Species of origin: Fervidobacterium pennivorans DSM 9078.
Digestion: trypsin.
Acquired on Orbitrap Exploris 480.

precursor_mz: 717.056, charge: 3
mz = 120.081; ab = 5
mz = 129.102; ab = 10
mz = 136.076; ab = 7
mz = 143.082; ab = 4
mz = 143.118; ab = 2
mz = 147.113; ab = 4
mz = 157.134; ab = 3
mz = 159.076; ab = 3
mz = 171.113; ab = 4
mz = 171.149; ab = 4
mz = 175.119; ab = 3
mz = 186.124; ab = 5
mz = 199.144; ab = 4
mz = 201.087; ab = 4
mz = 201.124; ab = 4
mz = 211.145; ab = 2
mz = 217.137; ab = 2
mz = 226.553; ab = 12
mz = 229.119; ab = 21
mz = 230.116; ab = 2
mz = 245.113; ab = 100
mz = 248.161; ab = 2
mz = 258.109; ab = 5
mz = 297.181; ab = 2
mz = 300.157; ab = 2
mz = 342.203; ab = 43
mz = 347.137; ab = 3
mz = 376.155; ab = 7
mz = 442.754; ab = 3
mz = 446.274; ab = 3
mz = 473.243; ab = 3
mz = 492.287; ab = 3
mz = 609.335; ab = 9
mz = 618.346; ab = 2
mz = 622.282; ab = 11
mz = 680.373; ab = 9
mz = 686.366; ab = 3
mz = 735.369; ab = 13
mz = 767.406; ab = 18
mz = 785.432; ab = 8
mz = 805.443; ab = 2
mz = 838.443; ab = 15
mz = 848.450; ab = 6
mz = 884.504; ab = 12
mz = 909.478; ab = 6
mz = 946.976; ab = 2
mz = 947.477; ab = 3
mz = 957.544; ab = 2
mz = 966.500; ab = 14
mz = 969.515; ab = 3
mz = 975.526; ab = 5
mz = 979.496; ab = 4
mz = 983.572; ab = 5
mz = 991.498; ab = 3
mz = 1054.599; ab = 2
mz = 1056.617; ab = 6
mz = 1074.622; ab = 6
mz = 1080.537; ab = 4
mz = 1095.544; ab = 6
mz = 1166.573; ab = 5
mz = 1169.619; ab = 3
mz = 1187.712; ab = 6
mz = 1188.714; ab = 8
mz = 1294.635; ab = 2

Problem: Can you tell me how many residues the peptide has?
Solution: 21 residues in total.

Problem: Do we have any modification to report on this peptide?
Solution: Yes, it has carbamidomethylation on C5.

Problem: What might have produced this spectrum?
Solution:
* GKINC[Carbamidomethyl]IVVVAEGAASAYTVAR, 0.90

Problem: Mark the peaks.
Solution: 175.119 (y1+); 446.274 (y4+); 609.335 (y5+); 680.373 (y6+); 767.406 (y7+); 838.443 (y8+); 909.478 (y9+); 966.500 (y10+); 1095.544 (y11+); 1166.573 (y12+); 186.124 (b2+); 686.366 (b6+); 785.432 (b7+); 884.504 (b8+); 442.754 (b8++); 983.572 (b9+); 492.287 (b9++); 1054.599 (b10+); 230.116 (int. AAS); 258.109 (int. AEG); 300.157 (int. VAE); 136.076 (Imm-Y)